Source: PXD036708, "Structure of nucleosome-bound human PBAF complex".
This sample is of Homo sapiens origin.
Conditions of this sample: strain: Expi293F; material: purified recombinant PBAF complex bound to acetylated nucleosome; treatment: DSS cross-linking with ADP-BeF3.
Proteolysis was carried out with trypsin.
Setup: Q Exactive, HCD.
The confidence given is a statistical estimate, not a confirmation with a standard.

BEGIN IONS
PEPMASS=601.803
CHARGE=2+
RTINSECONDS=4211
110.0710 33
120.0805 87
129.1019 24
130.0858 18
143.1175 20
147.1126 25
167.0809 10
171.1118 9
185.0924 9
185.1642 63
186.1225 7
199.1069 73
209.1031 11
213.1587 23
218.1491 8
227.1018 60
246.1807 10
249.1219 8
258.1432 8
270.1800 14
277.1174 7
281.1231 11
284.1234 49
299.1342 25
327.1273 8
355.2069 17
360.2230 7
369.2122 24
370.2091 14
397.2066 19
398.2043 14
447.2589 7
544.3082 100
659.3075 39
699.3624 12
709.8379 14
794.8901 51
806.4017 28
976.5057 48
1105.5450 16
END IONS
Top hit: PEGLFDPSNVK
Match confidence: very high
Mods: none
Intensity explained: 71%
Backbone bonds with an ion: 9 of 10
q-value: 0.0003
Residues whose order the peaks leave open: F5-D6
Peaks accounted for:
* 147.1126 = y1
* 246.1807 = y2
* 360.2230 = y3
* 447.2589 = y4
* 544.3082 = y5
* 806.4017 = y7
* 976.5057 = y9
* 1105.5450 = y10
* 227.1018 = b2
* 284.1234 = b3
* 397.2066 = b4
* 659.3075 = b6
* 129.1019 = y1-18
* 130.0858 = y1-17
* 199.1069 = a2
* 369.2122 = a4
* 143.1175 = int. GL-28
* 167.0809 = int. PS-18
* 171.1118 = int. GL
* 185.0924 = int. PS
* 281.1231 = int. PSN-18
* 299.1342 = int. PSN
* 398.2043 = int. PSNV
* 120.0805 = immonium F